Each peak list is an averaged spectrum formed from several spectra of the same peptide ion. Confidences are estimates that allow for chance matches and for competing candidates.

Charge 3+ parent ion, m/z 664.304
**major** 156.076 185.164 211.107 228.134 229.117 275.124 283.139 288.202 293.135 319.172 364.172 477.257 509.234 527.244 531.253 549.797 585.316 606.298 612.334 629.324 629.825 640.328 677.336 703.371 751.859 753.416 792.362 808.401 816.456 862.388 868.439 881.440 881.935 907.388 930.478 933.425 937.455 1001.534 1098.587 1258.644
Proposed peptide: Q(-17.03)TDKAILDSEDDAELAHH
Chance of being right: 99%
Formula: C83H127N23O34
Calculated mass: 1989.8916 Da
Protein match: L-cystine transporter TcyP (tcyP, P77529)
Protein's organism: Escherichia coli
Order not fixed by the main ion series: Q1-A5, S9-E10
Fragment ions: 156.076: y1+, 275.124: y2-H2O+, 293.135: y2+, 364.172: y3+, 477.257: y4+, 509.234: b5-H2O+, 527.244: b5+, 606.298: y5+, 612.334: a6+, 640.328: b6+, 677.336: y6+, 753.416: b7+, 792.362: y7+, 868.439: b8+, 907.388: y8+, 937.455: b9-H2O+

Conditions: The sample is from Escherichia coli. Fragmentation was carried out by HCD.